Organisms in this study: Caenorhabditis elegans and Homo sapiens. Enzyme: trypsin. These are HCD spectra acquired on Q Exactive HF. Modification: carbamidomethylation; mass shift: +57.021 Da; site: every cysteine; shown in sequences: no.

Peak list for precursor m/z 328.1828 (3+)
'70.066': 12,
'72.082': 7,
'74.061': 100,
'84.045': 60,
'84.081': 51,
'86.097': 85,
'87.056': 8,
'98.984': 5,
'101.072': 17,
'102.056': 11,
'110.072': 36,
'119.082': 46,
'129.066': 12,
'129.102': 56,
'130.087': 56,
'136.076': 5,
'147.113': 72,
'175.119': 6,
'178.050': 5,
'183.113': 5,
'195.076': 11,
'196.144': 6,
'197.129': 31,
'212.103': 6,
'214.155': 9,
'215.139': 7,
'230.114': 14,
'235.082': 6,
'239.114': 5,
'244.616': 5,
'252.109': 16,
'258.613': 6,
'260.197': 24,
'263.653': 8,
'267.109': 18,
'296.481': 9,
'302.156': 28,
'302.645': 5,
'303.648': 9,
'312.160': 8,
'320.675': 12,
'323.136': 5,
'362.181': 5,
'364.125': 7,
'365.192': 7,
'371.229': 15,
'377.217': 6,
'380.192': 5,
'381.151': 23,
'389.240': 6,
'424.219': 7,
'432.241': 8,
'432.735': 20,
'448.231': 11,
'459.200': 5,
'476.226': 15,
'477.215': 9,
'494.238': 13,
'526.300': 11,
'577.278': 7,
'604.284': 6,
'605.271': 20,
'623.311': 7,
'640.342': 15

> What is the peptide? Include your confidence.
TQINHEIK
Estimated probability: 0.98
Next best: none close

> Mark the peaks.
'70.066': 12 unassigned,
'72.082': 7 unassigned,
'74.061': 100 y1^2,
'84.045': 60 imm. E-H2O,
'84.081': 51 imm. K-NH3,
'86.097': 85 imm. L/I,
'87.056': 8 imm. N,
'98.984': 5 unassigned,
'101.072': 17 imm. Q,
'102.056': 11 imm. E,
'110.072': 36 imm. H,
'119.082': 46 unassigned,
'129.066': 12 unassigned,
'129.102': 56 y1-H2O,
'130.087': 56 y1-NH3,
'136.076': 5 unassigned,
'147.113': 72 y1,
'175.119': 6 unassigned,
'178.050': 5 unassigned,
'183.113': 5 unassigned,
'195.076': 11 unassigned,
'196.144': 6 unassigned,
'197.129': 31 unassigned,
'212.103': 6 b2-H2O,
'214.155': 9 unassigned,
'215.139': 7 unassigned,
'230.114': 14 b2,
'235.082': 6 unassigned,
'239.114': 5 internal HE-CO,
'244.616': 5 unassigned,
'252.109': 16 internal NH,
'258.613': 6 unassigned,
'260.197': 24 y2,
'263.653': 8 y4^2,
'267.109': 18 internal HE,
'296.481': 9 unassigned,
'302.156': 28 unassigned,
'302.645': 5 unassigned,
'303.648': 9 unassigned,
'312.160': 8 y5-NH3^2,
'320.675': 12 y5^2,
'323.136': 5 unassigned,
'362.181': 5 internal HEI-H2O,
'364.125': 7 unassigned,
'365.192': 7 internal INH,
'371.229': 15 y3-H2O,
'377.217': 6 y6^2,
'380.192': 5 internal HEI,
'381.151': 23 internal NHE,
'389.240': 6 y3,
'424.219': 7 unassigned,
'432.241': 8 y7-H2O^2,
'432.735': 20 y7-NH3^2,
'448.231': 11 unassigned,
'459.200': 5 unassigned,
'476.226': 15 unassigned,
'477.215': 9 unassigned,
'494.238': 13 internal INHE,
'526.300': 11 y4,
'577.278': 7 b5-NH3,
'604.284': 6 unassigned,
'605.271': 20 unassigned,
'623.311': 7 y5-NH3,
'640.342': 15 y5

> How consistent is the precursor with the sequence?
We calculate m/z 328.1821, so the error is +2.3 ppm.

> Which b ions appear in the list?
b2.

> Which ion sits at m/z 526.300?
The annotation at m/z 526.300 is y4, which stands for the last 4 residues (HEIK), charge 1+.

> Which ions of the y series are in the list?
y1, y2, y3, y4, y5 and y6.